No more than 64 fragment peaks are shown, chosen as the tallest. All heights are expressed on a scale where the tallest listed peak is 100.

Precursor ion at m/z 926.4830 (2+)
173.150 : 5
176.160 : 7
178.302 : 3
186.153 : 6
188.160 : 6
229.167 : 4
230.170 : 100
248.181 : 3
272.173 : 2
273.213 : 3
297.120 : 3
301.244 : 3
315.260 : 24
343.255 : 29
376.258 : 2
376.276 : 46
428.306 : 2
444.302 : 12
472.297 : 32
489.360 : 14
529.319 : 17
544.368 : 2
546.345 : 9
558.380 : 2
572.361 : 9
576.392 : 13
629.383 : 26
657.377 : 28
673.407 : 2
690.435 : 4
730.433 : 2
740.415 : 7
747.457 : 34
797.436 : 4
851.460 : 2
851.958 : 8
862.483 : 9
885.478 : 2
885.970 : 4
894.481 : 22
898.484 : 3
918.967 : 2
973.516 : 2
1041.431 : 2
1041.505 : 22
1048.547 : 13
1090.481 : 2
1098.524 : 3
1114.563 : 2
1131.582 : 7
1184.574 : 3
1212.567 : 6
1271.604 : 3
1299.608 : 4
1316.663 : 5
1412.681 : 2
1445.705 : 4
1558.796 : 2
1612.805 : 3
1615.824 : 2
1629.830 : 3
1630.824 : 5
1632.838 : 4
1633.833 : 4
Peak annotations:
  376.276 y1
  489.360 y2
  576.392 y3
  690.435 y4
  747.457 y5
  862.483 y6
  1048.547 y8
  343.255 b1
  472.297 b2
  529.319 b3
  657.377 b4
  558.380 y3-H2O
  673.407 y4-NH3
  730.433 y5-NH3
  973.516 y7-H2O
  1131.582 y9-CH4SO
  1316.663 y11-CH4SO
  1445.705 y12-CH4SO
  740.415 b5-CH4SO
  797.436 b6-CH4SO
  1041.505 b8-CH4SO
  1098.524 b9-CH4SO
  1212.567 b10-CH4SO
  1299.608 b11-CH4SO
  1412.681 b12-CH4SO
  315.260 a1
  444.302 a2
  629.383 a4
  894.481 parent-CH4SO²⁺
  230.170 whole tag
Hits:
1) [TMT6plex]-LEGQM[Oxidation]GEDGNSIK[TMT6plex] | very high, 99%
Formula: C71[13C]8H132N18[15N]2O28S; Monoisotopic mass: 1850.9450 Da; Mass error: +3.5 ppm; Explained intensity: 79%; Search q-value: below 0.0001; Stretches of unproven order: G6-E7

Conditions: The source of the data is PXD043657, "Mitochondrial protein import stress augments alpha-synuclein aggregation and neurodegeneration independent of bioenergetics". Sample organism: Mus musculus. Experimental condition: material: spinal cord, Triton X-100 insoluble fraction; extract: 0.5% Triton X-100 insoluble fraction. The sample was digested using trypsin. The spectra were recorded on Orbitrap Fusion Lumos.